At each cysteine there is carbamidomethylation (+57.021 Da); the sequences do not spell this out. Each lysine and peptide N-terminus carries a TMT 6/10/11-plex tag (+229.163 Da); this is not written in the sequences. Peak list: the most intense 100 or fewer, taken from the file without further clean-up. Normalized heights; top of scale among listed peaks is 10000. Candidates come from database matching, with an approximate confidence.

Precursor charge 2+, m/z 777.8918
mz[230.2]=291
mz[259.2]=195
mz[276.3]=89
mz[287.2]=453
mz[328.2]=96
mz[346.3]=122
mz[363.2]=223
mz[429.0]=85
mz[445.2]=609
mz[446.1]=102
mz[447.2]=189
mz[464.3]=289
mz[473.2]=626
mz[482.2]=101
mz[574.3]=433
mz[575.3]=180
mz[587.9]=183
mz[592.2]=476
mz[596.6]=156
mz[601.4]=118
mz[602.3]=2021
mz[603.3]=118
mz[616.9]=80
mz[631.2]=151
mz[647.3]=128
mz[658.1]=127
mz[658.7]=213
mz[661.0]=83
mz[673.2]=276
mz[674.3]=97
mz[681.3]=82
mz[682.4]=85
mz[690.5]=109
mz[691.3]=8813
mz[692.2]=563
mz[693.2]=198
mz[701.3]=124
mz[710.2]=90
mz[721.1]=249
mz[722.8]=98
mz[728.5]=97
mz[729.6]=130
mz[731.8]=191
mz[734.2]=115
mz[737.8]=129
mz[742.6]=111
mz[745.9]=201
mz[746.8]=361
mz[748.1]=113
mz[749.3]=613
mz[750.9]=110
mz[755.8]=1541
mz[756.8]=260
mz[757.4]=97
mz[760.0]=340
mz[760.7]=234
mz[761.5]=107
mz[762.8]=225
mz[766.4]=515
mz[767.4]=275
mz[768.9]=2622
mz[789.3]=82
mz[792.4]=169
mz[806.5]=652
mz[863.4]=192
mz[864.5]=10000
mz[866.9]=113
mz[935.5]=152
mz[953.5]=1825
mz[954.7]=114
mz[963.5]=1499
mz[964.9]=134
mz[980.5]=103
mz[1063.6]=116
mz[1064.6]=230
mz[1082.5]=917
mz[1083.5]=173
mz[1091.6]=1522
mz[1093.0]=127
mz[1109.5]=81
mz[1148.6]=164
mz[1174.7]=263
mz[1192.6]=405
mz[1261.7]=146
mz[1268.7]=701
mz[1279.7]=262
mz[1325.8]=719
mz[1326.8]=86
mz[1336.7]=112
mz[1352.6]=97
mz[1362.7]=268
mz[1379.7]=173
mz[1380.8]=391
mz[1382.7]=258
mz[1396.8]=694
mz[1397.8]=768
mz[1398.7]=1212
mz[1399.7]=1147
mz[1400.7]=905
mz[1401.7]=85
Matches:
* GWEFDVQTSTR (prob. 0.99)
Chemical formula: C66[13C]4H104N17[15N]O22
Monoisotopic mass: 1553.7677 Da
Backbone bonds with an ion: 10 of 10
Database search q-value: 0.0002
From protein: PH domain-containing protein (PAPYR_1382, A0ABQ8UVQ2)
Position in protein: 75-85
Residues whose order the peaks leave open: none
Interpreted peaks:
m/z 363.2: y3
m/z 464.3: y4
m/z 592.2: y5
m/z 691.3: y6
m/z 806.5: y7
m/z 953.5: y8
m/z 1082.5: y9
m/z 1268.7: y10
m/z 287.2: b1
m/z 473.2: b2
m/z 602.3: b3
m/z 749.3: b4
m/z 864.5: b5
m/z 963.5: b6
m/z 1091.6: b7
m/z 1192.6: b8
m/z 1279.7: b9
m/z 1380.8: b10
m/z 1064.6: y9-H2O
m/z 1174.7: b8-H2O
m/z 1362.7: b10-H2O
m/z 445.2: a2
m/z 768.9: precursor-H2O++
m/z 603.3: b3 M+1
m/z 692.2: y6 M+1
m/z 1083.5: y9 M+1

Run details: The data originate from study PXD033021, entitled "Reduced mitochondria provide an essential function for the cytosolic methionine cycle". Sampled organism(s): Paratrimastix pyriformis. Recorded for this sample: material: cells; tmt channels: differential centrifugation subcellular fractions (LOPIT). Proteolytic enzyme: trypsin. Mass spectrometer Orbitrap Fusion, fragmentation CID. Fragment m/z values are accurate only to about 0.5.